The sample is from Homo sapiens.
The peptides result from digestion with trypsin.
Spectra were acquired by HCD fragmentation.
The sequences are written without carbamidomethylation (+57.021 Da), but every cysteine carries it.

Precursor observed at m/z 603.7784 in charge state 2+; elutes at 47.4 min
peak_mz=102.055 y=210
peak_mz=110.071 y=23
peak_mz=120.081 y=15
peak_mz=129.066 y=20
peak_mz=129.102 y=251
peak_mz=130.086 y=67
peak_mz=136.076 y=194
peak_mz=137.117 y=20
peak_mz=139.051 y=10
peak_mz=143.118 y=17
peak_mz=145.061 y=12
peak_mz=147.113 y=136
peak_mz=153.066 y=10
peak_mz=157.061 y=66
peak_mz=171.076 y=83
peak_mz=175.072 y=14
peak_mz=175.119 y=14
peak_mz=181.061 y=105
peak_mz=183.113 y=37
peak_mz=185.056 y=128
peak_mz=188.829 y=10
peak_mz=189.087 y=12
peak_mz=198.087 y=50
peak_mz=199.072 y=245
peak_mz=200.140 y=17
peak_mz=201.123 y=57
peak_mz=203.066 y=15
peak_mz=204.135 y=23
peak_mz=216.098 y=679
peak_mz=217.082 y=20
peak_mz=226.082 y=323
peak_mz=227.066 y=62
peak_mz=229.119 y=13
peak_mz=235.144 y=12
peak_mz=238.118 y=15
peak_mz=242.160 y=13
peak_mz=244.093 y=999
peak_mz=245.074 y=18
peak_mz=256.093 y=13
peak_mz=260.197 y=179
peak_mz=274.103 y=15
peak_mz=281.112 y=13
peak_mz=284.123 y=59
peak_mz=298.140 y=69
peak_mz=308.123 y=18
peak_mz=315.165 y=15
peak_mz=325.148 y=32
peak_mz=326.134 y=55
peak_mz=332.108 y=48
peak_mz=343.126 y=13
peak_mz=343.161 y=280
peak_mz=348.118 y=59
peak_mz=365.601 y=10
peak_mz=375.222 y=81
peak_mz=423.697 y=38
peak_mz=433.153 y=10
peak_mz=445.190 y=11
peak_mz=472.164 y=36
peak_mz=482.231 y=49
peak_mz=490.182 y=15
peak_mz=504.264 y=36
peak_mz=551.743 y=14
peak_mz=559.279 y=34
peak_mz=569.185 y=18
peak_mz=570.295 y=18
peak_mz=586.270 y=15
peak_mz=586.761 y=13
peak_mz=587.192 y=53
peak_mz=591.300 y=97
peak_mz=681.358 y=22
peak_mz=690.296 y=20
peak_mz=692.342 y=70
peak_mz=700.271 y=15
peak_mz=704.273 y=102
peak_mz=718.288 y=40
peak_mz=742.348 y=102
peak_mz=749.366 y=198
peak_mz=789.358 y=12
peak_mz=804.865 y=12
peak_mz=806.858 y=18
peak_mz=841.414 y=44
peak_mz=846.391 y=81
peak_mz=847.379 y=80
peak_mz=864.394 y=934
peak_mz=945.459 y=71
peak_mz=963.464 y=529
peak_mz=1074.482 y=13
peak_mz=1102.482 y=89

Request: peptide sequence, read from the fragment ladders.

The precursor at m/z 603.7784, charge 2+, has a neutral mass of 1205.542 Da.

y series from the C-terminal end, starting value H2O + H+ (19.018):
y1 147.113: +128.095 = K
y2 260.197: +113.084 = L/I
y3 375.222: +115.025 = D
y4 504.264: +129.042 = E
y5 591.300: +87.036 = S
y6 692.342: +101.042 = T
y7 749.366: +57.024 = G
y8 864.394: +115.028 = tentatively D
y9 963.464: +99.070 = V
Interval from the last y ion to the full peptide (MH+): 243.09 = possibly D + Q, or E + N, or G + W (order not shown)

b series, read from the N-terminus, starting from a proton (1.007):
b2 244.093: +243.086 = possibly D + Q, or E + N, or G + W (order not shown)
b3 343.161: +99.068 = V

Partial sequence: [243.086 Da]V[115.028 Da]GTSEDLK. Mass does not tell L from I, so L stands for either.

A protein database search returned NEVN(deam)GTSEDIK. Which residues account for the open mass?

NE weighs 243.086, for the gap of 243.086.
N(deam) weighs 115.027, for the gap of 115.028.
Total: 1205.541 Da calculated, 1205.542 Da from the precursor.

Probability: 99%
Assignments:
immonium E	102.055
y(1)-H2O	129.102
y(1)-NH3	130.086
y(1)	147.113
internal TS-H2O	171.076
internal TS	189.087
internal SE-H2O	199.072
internal EV-CO	201.123
a(2)	216.098
internal SE	217.082
b(2)-H2O	226.082
b(2)-NH3	227.066
internal EV	229.119
b(2)	244.093
internal ED	245.074
internal N(deam)GT-H2O	256.093
y(2)	260.197
internal N(deam)GT	274.103
a(3)	315.165
b(3)-H2O	325.148
b(3)-NH3	326.134
internal SED	332.108
b(3)	343.161
y(3)	375.222
y(8)-H2O²⁺	423.697
internal SEDI	445.190
y(9)²⁺	482.231
y(4)	504.264
y(5)	591.300
y(6)	692.342
y(7)	749.366
y(8)-H2O	846.391
y(8)	864.394
y(9)-H2O	945.459
y(9)	963.464
y(10)-H2O	1074.482